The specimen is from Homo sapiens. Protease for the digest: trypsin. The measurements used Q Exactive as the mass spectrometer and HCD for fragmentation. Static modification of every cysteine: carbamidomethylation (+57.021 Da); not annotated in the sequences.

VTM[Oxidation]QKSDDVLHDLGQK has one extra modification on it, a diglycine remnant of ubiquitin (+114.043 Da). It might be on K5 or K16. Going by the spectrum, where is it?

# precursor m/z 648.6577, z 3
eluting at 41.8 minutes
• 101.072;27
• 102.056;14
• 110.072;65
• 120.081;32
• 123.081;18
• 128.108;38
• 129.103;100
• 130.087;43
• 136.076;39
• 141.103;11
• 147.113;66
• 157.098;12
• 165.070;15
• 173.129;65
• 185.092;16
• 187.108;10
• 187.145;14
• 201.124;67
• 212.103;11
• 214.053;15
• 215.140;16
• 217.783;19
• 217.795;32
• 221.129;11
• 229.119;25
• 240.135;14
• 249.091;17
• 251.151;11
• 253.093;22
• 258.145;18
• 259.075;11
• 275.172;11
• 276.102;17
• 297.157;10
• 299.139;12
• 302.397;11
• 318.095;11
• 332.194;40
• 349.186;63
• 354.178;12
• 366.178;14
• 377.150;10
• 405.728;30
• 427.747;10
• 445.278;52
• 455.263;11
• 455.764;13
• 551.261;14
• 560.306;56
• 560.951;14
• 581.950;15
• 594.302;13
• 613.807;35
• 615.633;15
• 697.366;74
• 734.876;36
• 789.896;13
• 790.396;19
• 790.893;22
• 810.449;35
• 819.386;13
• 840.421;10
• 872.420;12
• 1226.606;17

Ion(s) y1 at 147.113, y6++ at 349.186 and y6 at 697.366: match for K5, no match for K16. Site: K5. Peptide: VTM[Oxidation]QK[GG]SDDVLHDLGQK.

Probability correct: 99%
Fragment ions: y1 (147.11), y2 (275.17), y3 (332.19), y4 (445.28), y5 (560.31), y6 (697.37), y6++ (349.19), y7 (810.45), y7++ (405.73), y8++ (455.26), y11 (1226.61), y11++ (613.81), y12++ (734.88), y14++ (872.42), y14+++ (581.95), y15+++ (615.63), b2 (201.12), y1-H2O (129.10), y1-NH3 (130.09), y2-NH3 (258.15), y13-H2O++ (789.90), y13-NH3++ (790.40), y14-CH4SO++ (840.42), a2 (173.13), DL internal (229.12), TM[Oxidation] internal (249.09), LH internal (251.15), HD internal (253.09), M[Oxidation]Q internal (276.10), SDD internal (318.10), LHD internal (366.18), TM[Oxidation]Q internal (377.15), Q immonium (101.07), H immonium (110.07), y13-NH3++ M+1 (790.89)